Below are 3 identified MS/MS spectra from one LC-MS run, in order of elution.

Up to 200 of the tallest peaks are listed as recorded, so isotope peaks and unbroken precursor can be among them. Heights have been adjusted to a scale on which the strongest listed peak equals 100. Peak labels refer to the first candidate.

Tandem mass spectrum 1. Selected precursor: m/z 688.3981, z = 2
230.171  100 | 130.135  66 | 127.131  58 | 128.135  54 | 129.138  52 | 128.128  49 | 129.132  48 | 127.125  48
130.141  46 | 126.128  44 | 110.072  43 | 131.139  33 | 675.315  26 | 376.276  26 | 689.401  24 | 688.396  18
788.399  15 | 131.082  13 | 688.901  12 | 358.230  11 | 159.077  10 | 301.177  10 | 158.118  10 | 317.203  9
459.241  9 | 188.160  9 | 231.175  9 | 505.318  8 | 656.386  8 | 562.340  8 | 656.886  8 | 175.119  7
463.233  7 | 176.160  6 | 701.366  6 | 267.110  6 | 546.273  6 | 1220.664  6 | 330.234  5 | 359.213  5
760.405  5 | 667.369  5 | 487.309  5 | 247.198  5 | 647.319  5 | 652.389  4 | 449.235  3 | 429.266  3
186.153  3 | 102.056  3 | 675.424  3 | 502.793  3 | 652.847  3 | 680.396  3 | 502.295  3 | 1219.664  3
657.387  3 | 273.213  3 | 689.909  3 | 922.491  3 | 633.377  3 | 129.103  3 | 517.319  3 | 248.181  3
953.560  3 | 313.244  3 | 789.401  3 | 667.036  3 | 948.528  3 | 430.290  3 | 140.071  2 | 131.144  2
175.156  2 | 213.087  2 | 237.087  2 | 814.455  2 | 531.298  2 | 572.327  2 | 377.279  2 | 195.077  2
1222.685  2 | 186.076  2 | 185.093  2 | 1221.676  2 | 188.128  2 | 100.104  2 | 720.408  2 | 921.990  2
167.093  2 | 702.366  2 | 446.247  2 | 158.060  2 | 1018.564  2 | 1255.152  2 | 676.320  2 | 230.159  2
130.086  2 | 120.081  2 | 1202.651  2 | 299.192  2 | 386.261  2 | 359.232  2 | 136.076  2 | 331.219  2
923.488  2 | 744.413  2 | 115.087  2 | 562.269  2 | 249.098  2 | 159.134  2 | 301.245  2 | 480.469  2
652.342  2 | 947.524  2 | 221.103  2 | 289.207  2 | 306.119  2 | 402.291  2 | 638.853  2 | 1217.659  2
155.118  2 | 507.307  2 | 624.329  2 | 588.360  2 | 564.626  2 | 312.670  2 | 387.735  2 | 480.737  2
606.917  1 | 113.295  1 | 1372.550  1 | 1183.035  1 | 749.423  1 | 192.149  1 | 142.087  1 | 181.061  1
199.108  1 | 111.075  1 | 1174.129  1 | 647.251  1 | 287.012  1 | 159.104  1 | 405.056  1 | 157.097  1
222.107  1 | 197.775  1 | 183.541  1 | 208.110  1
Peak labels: 376.276 y1 +K[+229.1629] | 505.318 y2 +E | 562.340 y3 +G | 675.424 y4 +I | 947.524 y6 +E[+14.0157]E | 1018.564 y7 +A | 358.230 b1 +[+229.1629]-Q | 429.266 b2 +A | 572.327 b3 +E[+14.0157] | 701.366 b4 +E | 814.455 b5 +I | 487.309 y2-H2O | 330.234 a1 | 688.396 precursor++ | 102.056 E immonium | 230.171 tag ion | 126.128 reporter | 127.125 reporter | 127.131 reporter | 128.128 reporter | 128.135 reporter | 129.132 reporter | 129.138 reporter | 130.135 reporter | 130.141 reporter | 131.139 reporter | 131.144 reporter | 231.175 tag ion M+1 | 359.232 b1 M+1 | 377.279 y1 M+1 | 688.901 precursor++ M+1 | 702.366 b4 M+1
Putative IDs:
* [+229.1629]-QAE[+14.0157]EIGEK[+229.1629], probability 85%
* [+229.1629]-QAEE[+14.0157]IGEK[+229.1629], probability 5%

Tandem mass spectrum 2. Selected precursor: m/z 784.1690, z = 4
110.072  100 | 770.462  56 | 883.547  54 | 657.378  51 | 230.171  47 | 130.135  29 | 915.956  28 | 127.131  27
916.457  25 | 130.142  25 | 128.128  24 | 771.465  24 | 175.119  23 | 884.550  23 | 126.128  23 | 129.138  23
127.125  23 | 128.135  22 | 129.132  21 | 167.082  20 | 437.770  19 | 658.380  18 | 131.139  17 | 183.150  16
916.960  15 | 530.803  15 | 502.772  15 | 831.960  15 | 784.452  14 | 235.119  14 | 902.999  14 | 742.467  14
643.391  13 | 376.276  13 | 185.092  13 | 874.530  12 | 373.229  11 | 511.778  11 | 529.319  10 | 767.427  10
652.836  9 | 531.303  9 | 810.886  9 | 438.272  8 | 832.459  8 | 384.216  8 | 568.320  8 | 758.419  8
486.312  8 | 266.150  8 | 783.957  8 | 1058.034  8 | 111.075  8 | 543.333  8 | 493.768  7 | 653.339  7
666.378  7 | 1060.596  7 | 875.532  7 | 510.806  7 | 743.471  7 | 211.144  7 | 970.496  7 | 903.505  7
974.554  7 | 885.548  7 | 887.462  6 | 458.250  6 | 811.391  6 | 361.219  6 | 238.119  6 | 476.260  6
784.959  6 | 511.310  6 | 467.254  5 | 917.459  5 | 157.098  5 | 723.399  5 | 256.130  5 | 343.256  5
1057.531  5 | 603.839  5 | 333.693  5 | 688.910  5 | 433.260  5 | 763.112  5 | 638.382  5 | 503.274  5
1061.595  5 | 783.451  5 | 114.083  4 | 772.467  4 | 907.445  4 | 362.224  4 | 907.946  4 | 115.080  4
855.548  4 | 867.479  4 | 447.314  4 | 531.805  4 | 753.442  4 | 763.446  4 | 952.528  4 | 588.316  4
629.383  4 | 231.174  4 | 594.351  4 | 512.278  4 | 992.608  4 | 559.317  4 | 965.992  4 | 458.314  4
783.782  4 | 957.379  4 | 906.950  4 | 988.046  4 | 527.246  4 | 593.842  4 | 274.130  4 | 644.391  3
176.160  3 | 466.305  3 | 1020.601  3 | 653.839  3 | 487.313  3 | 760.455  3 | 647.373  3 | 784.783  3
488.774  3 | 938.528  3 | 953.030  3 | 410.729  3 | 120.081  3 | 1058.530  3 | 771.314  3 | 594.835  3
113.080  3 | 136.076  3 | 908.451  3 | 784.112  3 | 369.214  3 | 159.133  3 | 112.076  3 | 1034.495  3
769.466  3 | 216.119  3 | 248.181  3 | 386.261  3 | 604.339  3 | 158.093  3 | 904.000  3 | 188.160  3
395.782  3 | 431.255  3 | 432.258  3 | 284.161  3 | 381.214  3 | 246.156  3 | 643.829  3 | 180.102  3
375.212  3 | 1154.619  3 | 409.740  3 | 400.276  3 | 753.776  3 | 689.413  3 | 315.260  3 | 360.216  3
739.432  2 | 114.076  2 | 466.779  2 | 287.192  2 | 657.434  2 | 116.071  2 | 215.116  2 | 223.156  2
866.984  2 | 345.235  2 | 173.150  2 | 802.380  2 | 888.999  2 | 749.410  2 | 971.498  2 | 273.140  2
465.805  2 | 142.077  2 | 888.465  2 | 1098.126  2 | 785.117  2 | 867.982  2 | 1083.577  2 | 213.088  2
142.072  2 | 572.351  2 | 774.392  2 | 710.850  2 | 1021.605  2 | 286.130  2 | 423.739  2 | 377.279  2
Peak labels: 175.119 y1 +R | 874.530 y5 | 437.770 y5++ | 1060.596 y7 +AD | 530.803 y7++ | 588.316 y8++ +D | 652.836 y9++ +E | 810.886 y12++ +SND | 915.956 y14++ +PI | 1057.531 y17++ +PSV | 373.229 b1 +[+229.1629]-E[+14.0157] | 486.312 b2 +I | 543.333 b3 +G | 657.378 b4 +N | 770.462 b5 +L | 883.547 b6 +L | 1020.601 b7 +H | 510.806 b7++ | 158.093 y1-NH3 | 643.829 y9-H2O++ | 802.380 y12-NH3++ | 906.950 y14-H2O++ | 753.442 b5-NH3 | 593.842 b9-H2O++ | 345.235 a1 | 458.314 a2 | 629.383 a4 | 742.467 a5 | 855.548 a6 | 992.608 a7 | 157.098 PS-CO internal | 167.082 PS-H2O internal | 183.150 PI-CO internal | 185.092 PS internal | 211.144 PI internal | 235.119 HP internal | 266.150 PSV-H2O internal | 284.161 PSV internal | 381.214 PSVP internal | 527.246 PISND internal | 110.072 H immonium | 230.171 tag ion | 126.128 reporter | 127.125 reporter | 127.131 reporter | 128.128 reporter | 128.135 reporter | 129.132 reporter | 129.138 reporter | 130.135 reporter | 130.142 reporter | 131.139 reporter | 111.075 H immonium M+1 | 231.174 tag ion M+1 | 438.272 y5++ M+1 | 487.313 b2 M+1 | 511.310 b7++ M+1 | 531.303 y7++ M+1 | 531.805 y7++ M+2 | 653.339 y9++ M+1 | 653.839 y9++ M+2 | 658.380 b4 M+1 | 743.471 a5 M+1 | 771.465 b5 M+1 | 772.467 b5 M+2 | 811.391 y12++ M+1 | 875.532 y5 M+1 | 884.550 b6 M+1 | 885.548 b6 M+2 | 907.445 y14-H2O++ M+1 | 907.946 y14-H2O++ M+2 | 908.451 y14-H2O++ M+3 | 916.457 y14++ M+1 | 916.960 y14++ M+2 | 917.459 y14++ M+3 | 1021.605 b7 M+1 | 1058.034 y17++ M+1 | 1058.530 y17++ M+2 | 1061.595 y7 M+1
Putative IDs:
* [+229.1629]-E[+14.0157]IGNLLHPSVPISNDEDADNK[+229.1629]VER, probability 90%

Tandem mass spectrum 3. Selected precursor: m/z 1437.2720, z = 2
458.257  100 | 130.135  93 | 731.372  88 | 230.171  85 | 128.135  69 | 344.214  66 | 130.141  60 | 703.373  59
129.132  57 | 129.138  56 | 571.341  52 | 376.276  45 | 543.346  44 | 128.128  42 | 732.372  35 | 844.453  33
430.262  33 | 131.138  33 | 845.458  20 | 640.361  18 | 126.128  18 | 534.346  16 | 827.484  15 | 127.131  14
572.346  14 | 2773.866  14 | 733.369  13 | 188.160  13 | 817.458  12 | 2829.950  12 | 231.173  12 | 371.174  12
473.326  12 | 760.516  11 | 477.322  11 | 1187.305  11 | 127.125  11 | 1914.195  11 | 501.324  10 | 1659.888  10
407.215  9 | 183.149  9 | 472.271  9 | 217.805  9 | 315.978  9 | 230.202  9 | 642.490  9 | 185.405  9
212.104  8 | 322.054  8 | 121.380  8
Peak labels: 376.276 y1 +K[+229.1629] | 477.322 y2 +T | 534.346 y3 +G | 760.516 y5 +IL | 344.214 b1 +[+229.1629]-N | 458.257 b2 +N | 571.341 b3 +L | 731.372 b4 +C[+57.0215] | 844.453 b5 +L | 430.262 a2 | 543.346 a3 | 703.373 a4 | 212.104 PN internal | 371.174 C[+57.0215]LP internal | 230.171 tag ion | 126.128 reporter | 127.125 reporter | 127.131 reporter | 128.128 reporter | 128.135 reporter | 129.132 reporter | 129.138 reporter | 130.135 reporter | 130.141 reporter | 131.138 reporter | 231.173 tag ion M+1 | 572.346 b3 M+1 | 732.372 b4 M+1 | 733.369 b4 M+2 | 845.458 b5 M+1
Putative IDs:
* [+229.1629]-NNLC[+57.0215]LPIC[+57.0215]PPNIESMEILGTK[+229.1629] isolated at M+2, probability 90%

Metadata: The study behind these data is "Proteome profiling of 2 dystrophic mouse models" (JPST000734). Source organism: Mus musculus. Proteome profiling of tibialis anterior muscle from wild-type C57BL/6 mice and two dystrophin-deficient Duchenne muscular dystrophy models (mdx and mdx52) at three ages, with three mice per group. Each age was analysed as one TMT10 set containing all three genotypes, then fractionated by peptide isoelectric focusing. Sample details: strain: C57BL/6 background; material: tibialis anterior muscle; health: mixed: healthy and Duchenne muscular dystrophy models; time: 80 weeks of age; multiplexed genotypes: wild type, mdx, mdx52 (3 mice each); fraction: IEF fraction 57. The proteins had been digested by trypsin. Instrument: Q Exactive (fragmentation by HCD).